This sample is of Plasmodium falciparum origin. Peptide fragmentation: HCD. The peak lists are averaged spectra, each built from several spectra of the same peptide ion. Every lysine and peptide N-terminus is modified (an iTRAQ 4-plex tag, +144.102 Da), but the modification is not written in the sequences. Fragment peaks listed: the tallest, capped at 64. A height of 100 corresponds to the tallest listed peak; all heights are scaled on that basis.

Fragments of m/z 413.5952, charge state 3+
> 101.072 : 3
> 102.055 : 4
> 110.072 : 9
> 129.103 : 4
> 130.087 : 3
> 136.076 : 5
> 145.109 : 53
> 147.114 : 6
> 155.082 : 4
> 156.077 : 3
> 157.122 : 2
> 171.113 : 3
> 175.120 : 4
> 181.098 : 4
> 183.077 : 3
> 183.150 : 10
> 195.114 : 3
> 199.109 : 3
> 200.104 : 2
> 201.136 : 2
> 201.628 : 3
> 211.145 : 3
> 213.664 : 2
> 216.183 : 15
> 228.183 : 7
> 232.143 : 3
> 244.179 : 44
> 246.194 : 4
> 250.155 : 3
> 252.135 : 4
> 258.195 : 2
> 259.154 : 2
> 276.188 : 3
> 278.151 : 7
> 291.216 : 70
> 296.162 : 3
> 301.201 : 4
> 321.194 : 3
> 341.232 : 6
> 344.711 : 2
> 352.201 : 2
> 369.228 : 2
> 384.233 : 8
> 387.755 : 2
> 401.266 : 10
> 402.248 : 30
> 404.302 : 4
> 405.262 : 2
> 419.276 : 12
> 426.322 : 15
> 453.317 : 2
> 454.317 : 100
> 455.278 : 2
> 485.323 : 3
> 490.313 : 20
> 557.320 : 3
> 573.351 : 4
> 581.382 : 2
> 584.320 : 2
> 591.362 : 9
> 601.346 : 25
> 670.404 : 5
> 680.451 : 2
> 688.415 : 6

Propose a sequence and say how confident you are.
VPLPPTAQK (firm)

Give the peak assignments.
- Q immonium, 101.07
- tag ion, 145.11
- PT-28 internal, 171.11
- PT-18 internal, 181.10
- PL-28 internal, 183.15
- PP internal, 195.11
- PT internal, 199.11
- AQ internal, 200.10
- y2-17(2+), 201.63
- PL internal, 211.15
- a1, 216.18
- b1, 244.18
- PPT-18 internal, 278.15
- y1, 291.22
- PPT internal, 296.16
- b2, 341.23
- y5(2+), 344.71
- y6-18(2+), 384.23
- y2-18, 401.27
- y2-17, 402.25
- y2, 419.28
- a3, 426.32
- b3, 454.32
- y3, 490.31
- y4-18, 573.35
- y4, 591.36
- y5-18, 670.40
- y5, 688.42

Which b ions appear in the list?
b1, b2 and b3.

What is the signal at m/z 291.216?
That peak, m/z 291.216, is y1: the last residue (K), charge 1+.

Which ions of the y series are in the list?
y1, y2, y3, y4 and y5.